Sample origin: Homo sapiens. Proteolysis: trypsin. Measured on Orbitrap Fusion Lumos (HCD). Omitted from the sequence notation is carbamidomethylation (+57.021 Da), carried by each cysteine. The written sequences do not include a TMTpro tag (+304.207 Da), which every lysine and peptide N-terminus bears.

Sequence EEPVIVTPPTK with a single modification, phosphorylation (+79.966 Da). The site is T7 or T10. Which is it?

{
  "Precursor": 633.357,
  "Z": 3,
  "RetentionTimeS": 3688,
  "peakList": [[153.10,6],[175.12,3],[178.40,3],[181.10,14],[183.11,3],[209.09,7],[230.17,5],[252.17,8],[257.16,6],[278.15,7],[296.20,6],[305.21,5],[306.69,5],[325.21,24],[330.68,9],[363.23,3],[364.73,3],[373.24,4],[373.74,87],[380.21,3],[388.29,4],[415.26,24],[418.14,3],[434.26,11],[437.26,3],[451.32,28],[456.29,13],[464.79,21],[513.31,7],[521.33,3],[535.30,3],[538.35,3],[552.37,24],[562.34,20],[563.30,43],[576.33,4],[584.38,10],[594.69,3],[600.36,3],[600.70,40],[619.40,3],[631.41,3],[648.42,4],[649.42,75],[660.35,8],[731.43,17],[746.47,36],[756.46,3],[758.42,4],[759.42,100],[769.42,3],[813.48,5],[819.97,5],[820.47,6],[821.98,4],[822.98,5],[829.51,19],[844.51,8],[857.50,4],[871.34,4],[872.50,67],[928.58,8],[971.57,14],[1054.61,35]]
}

T7 is the site: EEPVIVT[+79.9663]PPTK. The modification must be on T7, not on T10, to fit y4²⁺ at 373.74, y3 at 649.42 and y4 at 746.47.

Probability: 99%
Fragment matches: 305.21 [cleaved tag] | 325.21 [y3²⁺] | 364.73 [y4-H2O²⁺] | 373.74 [y4²⁺] | 415.26 [y5-H3PO4²⁺] | 434.26 [b1] | 451.32 [y1] | 464.79 [y6-H3PO4²⁺] | 521.33 [y7-H3PO4²⁺] | 535.30 [a2] | 552.37 [y2] | 563.30 [b2] | 600.70 [prec-H3PO4³⁺] | 619.40 [y9-H3PO4²⁺] | 631.41 [y3-H2O] | 649.42 [y3] | 660.35 [b3] | 731.43 [a4] | 746.47 [y4] | 759.42 [b4] | 829.51 [y5-H3PO4] | 844.51 [a5] | 872.50 [b5] | 928.58 [y6-H3PO4] | 971.57 [b6] | 1054.61 [b7-H3PO4]